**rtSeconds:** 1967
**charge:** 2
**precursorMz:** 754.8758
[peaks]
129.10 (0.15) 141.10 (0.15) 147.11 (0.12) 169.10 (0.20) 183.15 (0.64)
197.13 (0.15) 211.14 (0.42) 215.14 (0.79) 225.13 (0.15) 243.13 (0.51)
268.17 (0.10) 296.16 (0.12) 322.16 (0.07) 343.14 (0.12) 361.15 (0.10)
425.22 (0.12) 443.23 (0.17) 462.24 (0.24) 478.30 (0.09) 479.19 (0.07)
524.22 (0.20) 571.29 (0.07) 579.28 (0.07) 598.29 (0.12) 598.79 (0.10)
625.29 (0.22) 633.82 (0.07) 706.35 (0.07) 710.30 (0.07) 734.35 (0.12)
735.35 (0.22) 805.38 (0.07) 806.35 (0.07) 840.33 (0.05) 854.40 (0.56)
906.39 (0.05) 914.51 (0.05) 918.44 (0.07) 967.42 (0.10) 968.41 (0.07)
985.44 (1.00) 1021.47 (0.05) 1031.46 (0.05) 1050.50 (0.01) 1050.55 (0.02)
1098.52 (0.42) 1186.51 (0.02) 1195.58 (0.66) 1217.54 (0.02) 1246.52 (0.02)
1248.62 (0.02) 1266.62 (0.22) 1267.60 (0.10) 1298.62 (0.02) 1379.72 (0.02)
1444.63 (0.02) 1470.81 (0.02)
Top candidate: EIAPIMTQYWEK [99%]
Mods: none; Elemental formula: C70H105N15O20S; Calculated mass: 1507.7381 Da; Error: -0.7 ppm; Backbone bonds with an ion: 9 of 11; Source protein: Acyl-coenzyme A oxidase 4, peroxisomal (LOC101514661, A0A1S2Z369); Organism: Cicer arietinum; Order not shown by the fragments: T7-Q8, W10-E11
Peak assignments:
y1-18: 129.10
y1: 147.11
AP internal: 169.10
PI internal: 211.14
a2: 215.14
b2-18: 225.13
b2: 243.13
b3-18: 296.16
MTQ-18 internal: 343.14
MTQ internal: 361.15
PIMT internal: 443.23
y3: 462.24
MTQY internal: 524.22
PIMTQ internal: 571.29
y9^2: 598.29
y4: 625.29
y10^2: 633.82
PIMTQY internal: 734.35
y5-18: 735.35
y6: 854.40
y7-18: 967.42
y7-17: 968.41
y7: 985.44
y8: 1098.52
y9: 1195.58
y10-18: 1248.62
y10: 1266.62
y11: 1379.72

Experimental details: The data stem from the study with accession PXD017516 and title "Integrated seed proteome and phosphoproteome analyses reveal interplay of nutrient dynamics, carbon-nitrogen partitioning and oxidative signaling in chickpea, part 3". The specimen is from Cicer arietinum. Phosphoproteome study of chickpea seeds across three sequential developmental phases (nutrient synthesis, accumulation and utilization), spanning the photoheterotrophic developing seed to mature and germinating seeds. TiO2-enriched phosphopeptides from each phase were analysed in triplicate. Sample conditions: material: seed; extract: TiO2 phosphopeptide enrichment. For digestion, trypsin was used. Recorded on TripleTOF 6600.